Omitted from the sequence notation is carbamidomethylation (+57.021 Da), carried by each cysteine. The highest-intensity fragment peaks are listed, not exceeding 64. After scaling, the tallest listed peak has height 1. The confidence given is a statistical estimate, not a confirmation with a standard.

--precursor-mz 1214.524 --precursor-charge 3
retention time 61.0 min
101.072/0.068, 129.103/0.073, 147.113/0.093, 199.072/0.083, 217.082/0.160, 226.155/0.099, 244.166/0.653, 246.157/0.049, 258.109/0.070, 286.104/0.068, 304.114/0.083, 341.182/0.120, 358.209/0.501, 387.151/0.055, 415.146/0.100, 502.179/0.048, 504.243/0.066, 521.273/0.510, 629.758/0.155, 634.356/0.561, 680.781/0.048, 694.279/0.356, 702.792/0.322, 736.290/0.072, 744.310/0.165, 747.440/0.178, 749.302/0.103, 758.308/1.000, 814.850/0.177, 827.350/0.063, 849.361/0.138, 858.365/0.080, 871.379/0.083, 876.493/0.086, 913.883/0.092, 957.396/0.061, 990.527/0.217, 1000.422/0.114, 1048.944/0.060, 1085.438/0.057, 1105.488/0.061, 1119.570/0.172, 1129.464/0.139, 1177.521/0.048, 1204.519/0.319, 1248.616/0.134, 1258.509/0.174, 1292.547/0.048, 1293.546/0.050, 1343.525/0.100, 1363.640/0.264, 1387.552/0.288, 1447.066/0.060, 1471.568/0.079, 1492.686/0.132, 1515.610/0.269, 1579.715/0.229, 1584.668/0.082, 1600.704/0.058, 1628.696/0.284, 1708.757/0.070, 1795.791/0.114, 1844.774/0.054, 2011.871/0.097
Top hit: (ac)-TGEEREEEEEEQISESESEDEENEIIYNPK
Est. probability: 0.90
Close rivals: none
Molecular formula: C148H225N37O70; Matched intensity: 49%; Cleavages seen: 16 of 29; Source protein: Splicing factor 3A subunit 3 (SF3A3, Q12874); Protein positions: 352-381; Organism: Homo sapiens; Measured neutral mass: 3640.550 Da
Peak annotations: y1 = 147.113, y2 = 244.166, y3 = 358.209, y4 = 521.273, y5 = 634.356, y6 = 747.440, y8 = 990.527, y9 = 1119.570, y10 = 1248.616, y11 = 1363.640, y12 = 1492.686, y13 = 1579.715, y14 = 1708.757, y15 = 1795.791, y17 = 2011.871, b6 = 744.310, y1-H2O = 129.103, y2-H2O = 226.155, y3-NH3 = 341.182, y4-NH3 = 504.243, internal-SE-H2O = 199.072, internal-SE = 217.082, internal-EQ = 258.109, internal-SES-H2O = 286.104, internal-SES = 304.114, internal-EEQ = 387.151, internal-EENE = 502.179, imm. Q = 101.072

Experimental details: Sample species: Homo sapiens. Sample conditions: material: bladder tissue; method: LC-MS/MS, Q Exactive HF. Enzyme: trypsin. Fragmentation type: HCD.